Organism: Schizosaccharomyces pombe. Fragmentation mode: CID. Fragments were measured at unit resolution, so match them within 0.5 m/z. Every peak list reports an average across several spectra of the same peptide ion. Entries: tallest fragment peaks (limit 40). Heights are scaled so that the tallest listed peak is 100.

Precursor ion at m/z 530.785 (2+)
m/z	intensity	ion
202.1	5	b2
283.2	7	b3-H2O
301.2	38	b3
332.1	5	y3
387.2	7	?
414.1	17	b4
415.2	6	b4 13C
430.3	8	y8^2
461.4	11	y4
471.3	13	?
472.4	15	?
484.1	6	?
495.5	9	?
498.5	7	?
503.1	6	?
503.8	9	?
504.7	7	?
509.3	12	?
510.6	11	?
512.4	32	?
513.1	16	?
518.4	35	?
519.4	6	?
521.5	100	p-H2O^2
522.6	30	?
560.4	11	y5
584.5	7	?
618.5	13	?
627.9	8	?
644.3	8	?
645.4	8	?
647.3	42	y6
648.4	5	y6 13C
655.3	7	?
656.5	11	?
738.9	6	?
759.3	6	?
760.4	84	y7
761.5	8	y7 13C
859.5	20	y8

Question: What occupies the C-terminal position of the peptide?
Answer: Lysine (K)

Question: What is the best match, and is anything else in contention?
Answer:
#1 NSVLSVENAK - confident, 99%

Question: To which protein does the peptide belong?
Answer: Chromatin structure-remodeling complex subunit rsc9 (rsc9, Q9P7W8), residues 325 to 334.

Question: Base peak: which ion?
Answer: That's p-H2O^2 at m/z 521.5, in other words the whole peptide after loss of water.